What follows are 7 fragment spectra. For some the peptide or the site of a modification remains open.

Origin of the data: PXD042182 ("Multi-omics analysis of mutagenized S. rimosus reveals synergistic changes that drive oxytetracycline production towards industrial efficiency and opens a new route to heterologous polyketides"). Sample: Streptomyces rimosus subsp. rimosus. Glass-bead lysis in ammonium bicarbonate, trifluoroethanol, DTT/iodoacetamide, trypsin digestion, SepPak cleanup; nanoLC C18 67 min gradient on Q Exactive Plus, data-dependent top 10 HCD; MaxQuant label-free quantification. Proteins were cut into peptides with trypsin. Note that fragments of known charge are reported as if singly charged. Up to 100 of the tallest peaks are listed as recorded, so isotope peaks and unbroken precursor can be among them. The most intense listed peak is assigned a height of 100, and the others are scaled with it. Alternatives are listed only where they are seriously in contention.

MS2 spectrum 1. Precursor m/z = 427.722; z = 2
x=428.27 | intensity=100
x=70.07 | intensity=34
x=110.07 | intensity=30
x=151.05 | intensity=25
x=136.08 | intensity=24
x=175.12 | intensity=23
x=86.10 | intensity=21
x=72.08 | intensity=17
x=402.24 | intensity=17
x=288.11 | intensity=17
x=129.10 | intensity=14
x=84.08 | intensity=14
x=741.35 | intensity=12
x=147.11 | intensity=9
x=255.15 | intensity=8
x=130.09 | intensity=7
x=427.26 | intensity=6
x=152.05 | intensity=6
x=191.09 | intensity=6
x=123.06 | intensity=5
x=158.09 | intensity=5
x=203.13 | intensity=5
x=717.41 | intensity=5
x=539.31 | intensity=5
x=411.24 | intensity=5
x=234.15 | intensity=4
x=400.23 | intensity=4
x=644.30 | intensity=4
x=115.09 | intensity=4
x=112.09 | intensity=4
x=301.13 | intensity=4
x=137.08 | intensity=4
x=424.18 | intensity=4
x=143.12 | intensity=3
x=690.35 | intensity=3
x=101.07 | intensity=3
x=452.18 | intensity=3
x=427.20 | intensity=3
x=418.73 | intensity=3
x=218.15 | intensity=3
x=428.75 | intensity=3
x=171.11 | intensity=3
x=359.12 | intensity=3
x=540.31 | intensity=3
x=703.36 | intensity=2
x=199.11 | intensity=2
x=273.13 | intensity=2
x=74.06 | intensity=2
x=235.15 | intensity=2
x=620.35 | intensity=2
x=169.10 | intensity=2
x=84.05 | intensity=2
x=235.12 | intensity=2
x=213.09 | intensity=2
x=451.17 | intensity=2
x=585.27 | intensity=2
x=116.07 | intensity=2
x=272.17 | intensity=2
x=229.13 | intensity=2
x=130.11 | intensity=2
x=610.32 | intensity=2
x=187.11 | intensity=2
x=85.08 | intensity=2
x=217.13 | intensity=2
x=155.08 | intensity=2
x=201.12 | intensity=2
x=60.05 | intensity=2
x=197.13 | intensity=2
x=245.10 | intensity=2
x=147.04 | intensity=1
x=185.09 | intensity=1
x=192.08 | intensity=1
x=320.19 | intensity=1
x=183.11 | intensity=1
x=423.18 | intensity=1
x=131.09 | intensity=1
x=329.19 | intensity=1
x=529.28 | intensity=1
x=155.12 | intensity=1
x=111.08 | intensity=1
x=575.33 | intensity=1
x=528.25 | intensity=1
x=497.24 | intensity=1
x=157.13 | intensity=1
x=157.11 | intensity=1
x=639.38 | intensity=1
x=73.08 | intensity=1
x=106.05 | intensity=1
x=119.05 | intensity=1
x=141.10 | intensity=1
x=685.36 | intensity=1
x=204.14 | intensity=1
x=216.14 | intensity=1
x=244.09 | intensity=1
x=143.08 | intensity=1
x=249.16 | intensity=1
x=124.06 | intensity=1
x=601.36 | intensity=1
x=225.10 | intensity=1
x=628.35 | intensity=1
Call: IPDEAGPR [0.95]
Monoisotopic mass: 853.4294 Da
Source protein: Kynureninase (kynU, A0ABY3Z4V7)
Protein positions: 153-160
Observed mass: 853.429 Da
Interpreted peaks:
  175.12 y1
  272.17 y2
  329.19 y3
  400.23 y4
  529.28 y5
  644.30 y6
  741.35 y7
  157.11 y1-H2O
  158.09 y1-NH3
  255.15 y2-NH3
  70.07 imm(P)
  84.05 imm(E-H2O)
  86.10 imm(L/I)
  112.09 imm(R-NH3)

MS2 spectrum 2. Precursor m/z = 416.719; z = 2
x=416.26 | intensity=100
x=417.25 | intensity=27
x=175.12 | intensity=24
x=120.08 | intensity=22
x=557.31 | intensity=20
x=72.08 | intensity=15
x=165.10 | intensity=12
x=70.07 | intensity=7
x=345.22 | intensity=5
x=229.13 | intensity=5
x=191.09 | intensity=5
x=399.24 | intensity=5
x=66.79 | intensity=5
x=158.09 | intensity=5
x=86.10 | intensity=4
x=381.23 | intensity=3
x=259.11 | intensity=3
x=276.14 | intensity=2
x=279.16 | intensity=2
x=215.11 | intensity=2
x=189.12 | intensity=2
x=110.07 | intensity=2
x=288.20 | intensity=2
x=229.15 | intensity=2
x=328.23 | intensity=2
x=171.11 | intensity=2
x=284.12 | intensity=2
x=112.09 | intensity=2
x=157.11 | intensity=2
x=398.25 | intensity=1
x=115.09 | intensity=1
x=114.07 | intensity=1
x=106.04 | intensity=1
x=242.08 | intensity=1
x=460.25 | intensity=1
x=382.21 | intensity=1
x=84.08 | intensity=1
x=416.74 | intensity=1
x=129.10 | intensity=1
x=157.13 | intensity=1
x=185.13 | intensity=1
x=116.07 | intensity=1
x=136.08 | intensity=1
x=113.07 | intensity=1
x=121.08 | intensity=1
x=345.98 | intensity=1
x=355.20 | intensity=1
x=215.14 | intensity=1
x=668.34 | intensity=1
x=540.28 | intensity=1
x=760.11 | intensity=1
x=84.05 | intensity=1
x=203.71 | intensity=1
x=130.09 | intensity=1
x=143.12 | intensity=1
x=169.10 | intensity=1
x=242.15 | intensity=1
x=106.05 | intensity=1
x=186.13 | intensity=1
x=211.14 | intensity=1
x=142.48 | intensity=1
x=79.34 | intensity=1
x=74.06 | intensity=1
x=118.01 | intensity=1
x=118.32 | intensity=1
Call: FQPDAVR [0.50]
Observed mass: 831.423 Da
Interpreted peaks:
  175.12 y1
  345.22 y3
  460.25 y4
  557.31 y5
  279.16 y5²⁺
  276.14 b2
  157.11 y1-H2O
  158.09 y1-NH3
  540.28 y5-NH3
  668.34 y6-NH3
  259.11 b2-NH3
  143.12 internal AV-CO
  171.11 internal AV
  284.12 internal PDA
  70.07 imm(P)
  72.08 imm(V)
  84.05 imm(Q-NH3)
  112.09 imm(R-NH3)
  120.08 imm(F)
  121.08 imm(F)+i

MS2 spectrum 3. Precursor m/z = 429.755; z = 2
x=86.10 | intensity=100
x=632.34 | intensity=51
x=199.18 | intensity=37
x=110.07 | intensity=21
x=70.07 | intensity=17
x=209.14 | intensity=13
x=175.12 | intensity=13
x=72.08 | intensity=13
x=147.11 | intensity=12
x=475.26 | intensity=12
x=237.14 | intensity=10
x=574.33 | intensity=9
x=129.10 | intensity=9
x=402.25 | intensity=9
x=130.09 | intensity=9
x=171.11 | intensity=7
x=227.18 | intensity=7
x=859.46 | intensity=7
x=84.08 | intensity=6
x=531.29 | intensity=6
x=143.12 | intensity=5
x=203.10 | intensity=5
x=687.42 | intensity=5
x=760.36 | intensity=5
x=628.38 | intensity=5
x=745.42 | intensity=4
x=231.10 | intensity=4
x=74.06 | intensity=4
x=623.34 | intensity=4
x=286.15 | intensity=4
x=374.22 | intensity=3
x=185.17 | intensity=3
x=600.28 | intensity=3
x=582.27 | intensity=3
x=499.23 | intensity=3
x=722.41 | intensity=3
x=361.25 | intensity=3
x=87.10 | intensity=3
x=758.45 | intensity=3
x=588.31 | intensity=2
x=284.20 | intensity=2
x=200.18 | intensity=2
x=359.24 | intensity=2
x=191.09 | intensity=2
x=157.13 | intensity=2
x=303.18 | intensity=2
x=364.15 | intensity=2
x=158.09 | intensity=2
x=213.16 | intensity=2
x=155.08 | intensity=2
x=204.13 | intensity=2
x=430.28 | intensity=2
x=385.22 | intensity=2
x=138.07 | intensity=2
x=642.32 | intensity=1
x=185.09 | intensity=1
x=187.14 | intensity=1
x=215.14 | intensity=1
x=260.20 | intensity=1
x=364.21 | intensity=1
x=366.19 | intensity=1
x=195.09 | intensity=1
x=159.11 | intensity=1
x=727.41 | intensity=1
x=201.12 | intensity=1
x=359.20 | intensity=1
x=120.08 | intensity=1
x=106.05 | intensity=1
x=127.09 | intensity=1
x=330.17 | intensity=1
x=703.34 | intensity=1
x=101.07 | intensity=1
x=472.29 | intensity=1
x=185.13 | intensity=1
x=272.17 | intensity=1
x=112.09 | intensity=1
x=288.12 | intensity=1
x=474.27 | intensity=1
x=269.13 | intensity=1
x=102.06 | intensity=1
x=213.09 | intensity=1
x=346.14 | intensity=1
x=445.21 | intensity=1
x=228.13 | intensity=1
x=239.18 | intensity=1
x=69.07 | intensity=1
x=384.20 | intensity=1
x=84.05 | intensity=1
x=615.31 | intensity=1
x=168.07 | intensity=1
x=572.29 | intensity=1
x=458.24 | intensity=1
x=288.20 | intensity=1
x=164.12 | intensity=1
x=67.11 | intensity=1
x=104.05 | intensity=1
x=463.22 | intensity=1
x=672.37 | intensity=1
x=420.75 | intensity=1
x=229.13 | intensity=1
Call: LITEVQR [0.98]
Monoisotopic mass: 857.4971 Da
Source protein: D-inositol 3-phosphate glycosyltransferase (SRIMR7_08435, A0ABY3Z0Y8)
Protein positions: 315-321
Observed mass: 857.495 Da
Interpreted peaks:
  175.12 y1
  303.18 y2
  402.25 y3
  531.29 y4
  632.34 y5
  745.42 y6
  227.18 b2
  158.09 y1-NH3
  286.15 y2-NH3
  385.22 y3-NH3
  615.31 y5-NH3
  727.41 y6-H2O
  364.21 y6-H2O²⁺
  199.18 a2
  420.75 parent-H2O²⁺
  187.14 internal IT-CO
  203.10 internal TE-CO
  213.09 internal TE-H2O
  215.14 internal IT
  228.13 internal VQ
  231.10 internal TE
  330.17 internal TEV
  72.08 imm(V)
  74.06 imm(T)
  84.05 imm(E-H2O)
  86.10 imm(L/I)
  101.07 imm(Q)
  102.06 imm(E)
  112.09 imm(R-NH3)
  87.10 imm(L/I)+i
  200.18 a2+i

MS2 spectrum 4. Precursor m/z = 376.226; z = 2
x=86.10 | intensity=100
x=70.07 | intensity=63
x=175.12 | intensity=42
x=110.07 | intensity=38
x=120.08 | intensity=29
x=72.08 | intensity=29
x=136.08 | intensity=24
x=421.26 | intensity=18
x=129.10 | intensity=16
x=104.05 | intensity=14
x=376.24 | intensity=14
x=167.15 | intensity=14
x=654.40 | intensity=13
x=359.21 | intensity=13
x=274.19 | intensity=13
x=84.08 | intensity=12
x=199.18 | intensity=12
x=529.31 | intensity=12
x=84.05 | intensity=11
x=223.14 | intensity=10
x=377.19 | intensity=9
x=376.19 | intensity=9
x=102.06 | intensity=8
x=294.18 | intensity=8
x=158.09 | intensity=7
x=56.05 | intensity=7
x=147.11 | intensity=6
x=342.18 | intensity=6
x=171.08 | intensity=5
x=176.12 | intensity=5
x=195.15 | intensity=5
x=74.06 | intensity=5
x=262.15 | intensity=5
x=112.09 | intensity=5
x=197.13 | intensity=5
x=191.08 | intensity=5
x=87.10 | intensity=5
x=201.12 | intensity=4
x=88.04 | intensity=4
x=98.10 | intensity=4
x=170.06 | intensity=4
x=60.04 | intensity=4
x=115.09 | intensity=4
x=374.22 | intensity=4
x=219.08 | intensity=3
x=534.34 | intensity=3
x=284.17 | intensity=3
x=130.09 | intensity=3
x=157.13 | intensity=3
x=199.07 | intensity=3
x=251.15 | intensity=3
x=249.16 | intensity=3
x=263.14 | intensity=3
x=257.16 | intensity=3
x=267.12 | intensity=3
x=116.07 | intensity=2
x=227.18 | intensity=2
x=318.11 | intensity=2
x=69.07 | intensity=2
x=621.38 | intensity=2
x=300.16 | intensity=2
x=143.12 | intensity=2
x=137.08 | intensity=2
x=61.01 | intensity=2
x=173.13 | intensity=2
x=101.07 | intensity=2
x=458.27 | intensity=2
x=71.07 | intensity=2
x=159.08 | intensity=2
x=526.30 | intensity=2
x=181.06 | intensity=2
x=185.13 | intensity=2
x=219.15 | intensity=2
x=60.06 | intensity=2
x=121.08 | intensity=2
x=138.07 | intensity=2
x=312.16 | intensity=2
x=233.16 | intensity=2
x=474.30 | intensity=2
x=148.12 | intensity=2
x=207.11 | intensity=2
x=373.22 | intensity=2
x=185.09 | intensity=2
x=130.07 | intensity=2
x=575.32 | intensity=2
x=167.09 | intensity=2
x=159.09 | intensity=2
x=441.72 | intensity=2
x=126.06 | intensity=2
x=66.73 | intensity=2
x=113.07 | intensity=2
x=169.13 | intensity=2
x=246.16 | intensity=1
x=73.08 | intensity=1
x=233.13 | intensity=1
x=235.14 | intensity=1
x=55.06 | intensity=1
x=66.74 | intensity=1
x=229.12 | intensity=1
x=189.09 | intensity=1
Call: none found
Observed mass: 750.437 Da

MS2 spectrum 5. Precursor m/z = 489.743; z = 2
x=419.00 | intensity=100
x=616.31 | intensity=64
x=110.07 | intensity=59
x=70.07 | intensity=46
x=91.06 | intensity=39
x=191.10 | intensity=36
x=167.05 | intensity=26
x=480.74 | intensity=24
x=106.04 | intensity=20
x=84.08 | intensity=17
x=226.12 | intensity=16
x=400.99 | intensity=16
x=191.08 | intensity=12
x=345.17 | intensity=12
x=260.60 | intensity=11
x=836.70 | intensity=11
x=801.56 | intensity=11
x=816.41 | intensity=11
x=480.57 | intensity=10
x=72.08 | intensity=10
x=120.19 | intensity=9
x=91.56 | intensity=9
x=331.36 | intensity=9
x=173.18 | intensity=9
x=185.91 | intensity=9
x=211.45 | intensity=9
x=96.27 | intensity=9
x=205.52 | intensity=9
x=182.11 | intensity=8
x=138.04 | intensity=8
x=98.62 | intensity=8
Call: unassigned
Observed mass: 977.471 Da

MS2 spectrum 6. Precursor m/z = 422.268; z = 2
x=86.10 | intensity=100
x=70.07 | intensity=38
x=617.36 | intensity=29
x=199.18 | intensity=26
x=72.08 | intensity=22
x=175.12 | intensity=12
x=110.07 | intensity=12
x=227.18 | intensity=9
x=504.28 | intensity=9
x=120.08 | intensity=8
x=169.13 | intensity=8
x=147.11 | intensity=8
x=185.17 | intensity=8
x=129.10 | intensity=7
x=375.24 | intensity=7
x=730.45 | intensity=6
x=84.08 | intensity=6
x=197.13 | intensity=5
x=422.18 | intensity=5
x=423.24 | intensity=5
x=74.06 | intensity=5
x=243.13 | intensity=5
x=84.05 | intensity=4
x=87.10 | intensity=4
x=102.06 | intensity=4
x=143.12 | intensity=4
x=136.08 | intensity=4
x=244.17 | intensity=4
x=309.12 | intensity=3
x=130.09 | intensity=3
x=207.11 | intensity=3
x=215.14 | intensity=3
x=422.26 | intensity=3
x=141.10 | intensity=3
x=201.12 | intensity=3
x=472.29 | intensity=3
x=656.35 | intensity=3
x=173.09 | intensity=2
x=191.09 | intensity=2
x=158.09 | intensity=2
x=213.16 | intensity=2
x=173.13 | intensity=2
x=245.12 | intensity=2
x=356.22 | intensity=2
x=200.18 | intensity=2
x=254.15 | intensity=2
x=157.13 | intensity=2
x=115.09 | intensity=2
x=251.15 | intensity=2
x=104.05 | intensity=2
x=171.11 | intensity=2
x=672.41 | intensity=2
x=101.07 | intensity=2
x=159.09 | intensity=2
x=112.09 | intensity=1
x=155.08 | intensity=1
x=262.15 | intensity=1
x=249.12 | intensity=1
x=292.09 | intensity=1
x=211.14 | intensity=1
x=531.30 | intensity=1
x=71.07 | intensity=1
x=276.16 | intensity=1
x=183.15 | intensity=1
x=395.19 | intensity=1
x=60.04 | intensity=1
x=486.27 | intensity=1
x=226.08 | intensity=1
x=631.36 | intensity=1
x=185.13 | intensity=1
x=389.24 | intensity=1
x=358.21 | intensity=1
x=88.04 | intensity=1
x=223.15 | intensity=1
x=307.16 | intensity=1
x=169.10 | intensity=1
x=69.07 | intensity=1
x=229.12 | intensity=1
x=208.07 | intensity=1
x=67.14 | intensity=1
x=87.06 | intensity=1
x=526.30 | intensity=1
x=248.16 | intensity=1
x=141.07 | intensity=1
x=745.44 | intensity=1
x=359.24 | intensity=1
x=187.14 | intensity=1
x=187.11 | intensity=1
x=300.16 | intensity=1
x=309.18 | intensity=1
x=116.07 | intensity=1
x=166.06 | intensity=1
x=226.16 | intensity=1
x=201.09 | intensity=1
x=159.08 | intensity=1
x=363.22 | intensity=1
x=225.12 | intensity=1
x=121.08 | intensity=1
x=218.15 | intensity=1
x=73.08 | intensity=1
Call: LLLELSR [0.95]
Monoisotopic mass: 842.5226 Da
Source protein: Transcriptional regulatory protein AfsQ1 (afsQ2, A0ABY3Z1L2)
Protein positions: 160-166
Observed mass: 842.521 Da
Interpreted peaks:
  175.12 y1
  262.15 y2
  375.24 y3
  504.28 y4
  617.36 y5
  730.45 y6
  227.18 b2
  158.09 y1-NH3
  245.12 y2-NH3
  358.21 y3-NH3
  486.27 y4-H2O
  199.18 a2
  173.13 internal LS-CO
  201.12 internal LS
  215.14 internal LE-CO
  225.12 internal LE-H2O
  243.13 internal LE
  356.22 internal LLE
  60.04 imm(S)
  84.05 imm(E-H2O)
  86.10 imm(L/I)
  102.06 imm(E)
  112.09 imm(R-NH3)
  87.10 imm(L/I)+i
  200.18 a2+i

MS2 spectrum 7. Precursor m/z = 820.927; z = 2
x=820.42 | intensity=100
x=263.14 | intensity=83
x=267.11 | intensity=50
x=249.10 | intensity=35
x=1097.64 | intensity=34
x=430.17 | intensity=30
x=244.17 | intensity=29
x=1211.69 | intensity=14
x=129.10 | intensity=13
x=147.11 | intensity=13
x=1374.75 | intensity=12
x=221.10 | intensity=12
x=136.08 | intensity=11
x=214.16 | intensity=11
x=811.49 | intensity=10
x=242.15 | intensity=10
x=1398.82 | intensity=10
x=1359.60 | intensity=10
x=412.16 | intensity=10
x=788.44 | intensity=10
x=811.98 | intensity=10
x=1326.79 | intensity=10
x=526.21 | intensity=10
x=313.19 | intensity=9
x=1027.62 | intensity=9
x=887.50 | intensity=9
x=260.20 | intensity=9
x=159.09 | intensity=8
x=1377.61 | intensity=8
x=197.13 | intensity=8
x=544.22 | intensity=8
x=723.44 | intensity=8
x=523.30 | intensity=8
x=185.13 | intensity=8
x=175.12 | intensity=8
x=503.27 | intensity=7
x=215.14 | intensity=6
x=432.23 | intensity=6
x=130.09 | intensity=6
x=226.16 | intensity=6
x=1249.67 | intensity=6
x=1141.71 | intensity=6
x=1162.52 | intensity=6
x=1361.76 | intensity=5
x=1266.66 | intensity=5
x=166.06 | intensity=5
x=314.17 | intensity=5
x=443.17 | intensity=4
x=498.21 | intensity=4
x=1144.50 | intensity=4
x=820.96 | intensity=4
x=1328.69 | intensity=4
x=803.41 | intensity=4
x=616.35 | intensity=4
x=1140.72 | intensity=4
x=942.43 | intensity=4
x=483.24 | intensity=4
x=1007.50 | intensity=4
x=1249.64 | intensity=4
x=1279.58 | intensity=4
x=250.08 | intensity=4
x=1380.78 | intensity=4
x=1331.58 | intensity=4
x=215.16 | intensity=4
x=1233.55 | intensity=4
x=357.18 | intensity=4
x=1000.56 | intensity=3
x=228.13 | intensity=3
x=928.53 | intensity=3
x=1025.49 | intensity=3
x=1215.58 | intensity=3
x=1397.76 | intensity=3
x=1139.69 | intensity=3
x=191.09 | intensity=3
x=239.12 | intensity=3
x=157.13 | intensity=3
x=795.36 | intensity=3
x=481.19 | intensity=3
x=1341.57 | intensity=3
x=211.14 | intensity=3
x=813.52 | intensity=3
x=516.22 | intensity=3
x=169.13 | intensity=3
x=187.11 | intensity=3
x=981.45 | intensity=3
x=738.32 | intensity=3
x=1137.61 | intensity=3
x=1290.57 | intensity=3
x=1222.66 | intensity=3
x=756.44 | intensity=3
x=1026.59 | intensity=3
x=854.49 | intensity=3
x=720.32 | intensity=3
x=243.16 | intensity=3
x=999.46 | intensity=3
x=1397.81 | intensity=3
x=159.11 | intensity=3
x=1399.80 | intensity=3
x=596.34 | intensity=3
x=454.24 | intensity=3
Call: unassigned
Observed mass: 1639.839 Da